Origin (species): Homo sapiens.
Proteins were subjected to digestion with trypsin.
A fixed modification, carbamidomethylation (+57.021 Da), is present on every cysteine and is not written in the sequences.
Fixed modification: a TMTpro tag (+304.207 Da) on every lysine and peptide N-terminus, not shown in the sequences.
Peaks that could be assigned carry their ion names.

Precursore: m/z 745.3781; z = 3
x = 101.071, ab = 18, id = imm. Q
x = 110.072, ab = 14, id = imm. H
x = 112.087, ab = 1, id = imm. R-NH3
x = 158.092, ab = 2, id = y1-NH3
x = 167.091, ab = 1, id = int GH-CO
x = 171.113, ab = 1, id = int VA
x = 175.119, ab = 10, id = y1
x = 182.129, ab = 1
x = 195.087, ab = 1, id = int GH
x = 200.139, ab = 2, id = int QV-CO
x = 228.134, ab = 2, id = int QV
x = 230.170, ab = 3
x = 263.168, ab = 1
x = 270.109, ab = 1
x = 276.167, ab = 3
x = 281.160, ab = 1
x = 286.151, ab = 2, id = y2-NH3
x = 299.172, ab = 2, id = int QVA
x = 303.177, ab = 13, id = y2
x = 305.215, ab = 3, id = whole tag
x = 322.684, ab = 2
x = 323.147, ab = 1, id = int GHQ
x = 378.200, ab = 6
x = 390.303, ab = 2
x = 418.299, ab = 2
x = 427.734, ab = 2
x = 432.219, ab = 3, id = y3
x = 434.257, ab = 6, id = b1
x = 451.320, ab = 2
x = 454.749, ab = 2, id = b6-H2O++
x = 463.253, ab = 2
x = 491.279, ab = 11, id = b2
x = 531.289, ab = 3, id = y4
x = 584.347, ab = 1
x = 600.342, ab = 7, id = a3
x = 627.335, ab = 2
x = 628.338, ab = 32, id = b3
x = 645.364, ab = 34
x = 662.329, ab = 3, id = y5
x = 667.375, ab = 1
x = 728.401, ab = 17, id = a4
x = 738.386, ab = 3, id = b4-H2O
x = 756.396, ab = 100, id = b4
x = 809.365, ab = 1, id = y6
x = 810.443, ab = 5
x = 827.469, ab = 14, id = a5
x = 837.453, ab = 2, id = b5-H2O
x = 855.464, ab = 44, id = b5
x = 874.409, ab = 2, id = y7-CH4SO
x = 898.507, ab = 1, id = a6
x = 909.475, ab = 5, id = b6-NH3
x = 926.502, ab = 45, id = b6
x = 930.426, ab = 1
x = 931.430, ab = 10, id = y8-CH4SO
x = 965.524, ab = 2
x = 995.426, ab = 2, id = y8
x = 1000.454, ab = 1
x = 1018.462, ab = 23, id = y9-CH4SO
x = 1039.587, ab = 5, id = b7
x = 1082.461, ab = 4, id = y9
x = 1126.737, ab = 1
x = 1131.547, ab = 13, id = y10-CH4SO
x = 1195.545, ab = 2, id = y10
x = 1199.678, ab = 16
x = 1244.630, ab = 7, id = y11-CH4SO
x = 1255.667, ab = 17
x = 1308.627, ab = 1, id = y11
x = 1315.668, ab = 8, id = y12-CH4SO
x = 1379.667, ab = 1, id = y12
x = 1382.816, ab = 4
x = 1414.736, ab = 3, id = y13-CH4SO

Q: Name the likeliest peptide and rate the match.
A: {"EGHQVALLSGEM(+15.99)MVEQR": 0.95}

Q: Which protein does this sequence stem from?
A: ATP-dependent RNA helicase DDX19A (DDX19A, Q9NUU7), residues 355 to 371; it is shared, with other genes numbering 1.

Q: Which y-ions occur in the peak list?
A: y1, y2, y3, y4, y5, y6, y8, y9, y10, y11 and y12.